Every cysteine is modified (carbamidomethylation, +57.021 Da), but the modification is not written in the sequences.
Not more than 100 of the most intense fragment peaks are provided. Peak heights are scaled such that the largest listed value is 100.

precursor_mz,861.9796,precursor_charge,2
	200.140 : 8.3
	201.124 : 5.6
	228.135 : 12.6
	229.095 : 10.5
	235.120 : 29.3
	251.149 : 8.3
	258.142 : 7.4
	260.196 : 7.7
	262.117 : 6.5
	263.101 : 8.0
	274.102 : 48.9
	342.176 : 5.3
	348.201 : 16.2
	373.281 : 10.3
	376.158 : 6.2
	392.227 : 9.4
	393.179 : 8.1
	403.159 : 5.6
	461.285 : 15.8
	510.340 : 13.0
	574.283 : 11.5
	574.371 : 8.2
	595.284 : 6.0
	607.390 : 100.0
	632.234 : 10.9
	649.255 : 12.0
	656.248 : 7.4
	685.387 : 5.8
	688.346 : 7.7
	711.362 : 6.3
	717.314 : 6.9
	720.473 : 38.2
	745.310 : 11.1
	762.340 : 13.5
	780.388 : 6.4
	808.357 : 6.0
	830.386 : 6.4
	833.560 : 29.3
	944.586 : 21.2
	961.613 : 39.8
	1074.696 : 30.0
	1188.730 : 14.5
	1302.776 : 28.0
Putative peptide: SADFNNLQILPHLLK, very high, 99%
Chemical formula: C79H127N21O22 | Precursor mass error: -1.0 ppm | Matched intensity: 82% | Bond coverage: 11 of 14 | Neutral mass: 1721.945 Da
Annotation: y2 260.196, y3 373.281, y4 510.340, y5 607.390, y6 720.473, y7 833.560, y8 961.613, y9 1074.696, y10 1188.730, y11 1302.776, b3 274.102, b6 649.255, b7 762.340, y8-NH3 944.586, b4-H2O 403.159, b6-NH3 632.234, b7-NH3 745.310, internal NL-CO 200.140, internal NL 228.135, internal PH 235.120, internal HL 251.149, internal FN 262.117, internal DF 263.101, internal NNL 342.176, internal LPH 348.201, internal FNN 376.158, internal ILPH 461.285

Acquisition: Species in the dataset: Synechococcus sp. and Picosynechococcus sp. PCC 7002. Proteins were proteolysed with trypsin. What were the spectra measured on? Q Exactive HF-X. Charge deconvolution was applied to those fragments whose charge was readable.